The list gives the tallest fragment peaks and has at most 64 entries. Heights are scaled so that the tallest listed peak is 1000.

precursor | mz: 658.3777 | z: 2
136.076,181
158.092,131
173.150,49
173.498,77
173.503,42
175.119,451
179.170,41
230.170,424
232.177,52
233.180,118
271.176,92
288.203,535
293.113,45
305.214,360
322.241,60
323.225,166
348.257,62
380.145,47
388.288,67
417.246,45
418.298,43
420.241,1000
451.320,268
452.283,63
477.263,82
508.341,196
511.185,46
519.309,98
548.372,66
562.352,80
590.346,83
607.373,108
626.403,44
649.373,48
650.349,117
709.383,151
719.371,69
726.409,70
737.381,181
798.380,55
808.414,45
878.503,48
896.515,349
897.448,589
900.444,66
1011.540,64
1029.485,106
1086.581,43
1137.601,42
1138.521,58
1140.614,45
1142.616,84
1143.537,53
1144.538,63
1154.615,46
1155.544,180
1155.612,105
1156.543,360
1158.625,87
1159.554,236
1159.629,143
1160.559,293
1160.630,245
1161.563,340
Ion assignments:
* 305.21 = intact tag
* 420.24 = b1
* 451.32 = y1
* 477.26 = b2
* 508.34 = y2
* 562.35 = a3
* 590.35 = b3
* 649.37 = precursor-H2O²⁺
* 709.38 = y4-NH3
* 726.41 = y4
* 808.41 = b5
* 878.50 = y6-H2O
* 896.52 = y6
Possible identities: {"(+304.21)-DGLSMGK(+304.21)": "95%"}
Modified residues: a TMTpro tag on the N-terminus and a TMTpro tag on K7 | Molecular formula: C44[13C]14H100N10[15N]4O17S | Calculated monoisotopic mass: 1314.7463 Da | Explained intensity: 29% | Source protein: Collagen type VIII alpha 1 chain (Col8a1, A0A8I6AA24) | Species: Rattus norvegicus | Precursor neutral mass: 1314.741 Da | Residues whose order the peaks leave open: S4-M5
Apparently also in the isolation window: (+304.21)-DVMSYELR (2+), giving y1 175.12, y2 288.20, y3 417.25, b2 519.31, b3 650.35, b4 737.38, y6 798.38, y7 897.45, b5 900.44, b6 1029.49

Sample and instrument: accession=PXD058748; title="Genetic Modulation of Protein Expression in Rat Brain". The biological source of the sample is Rattus norvegicus. Experimental condition: material: whole brain. Protease used: trypsin. Acquisition: HCD on Orbitrap Fusion.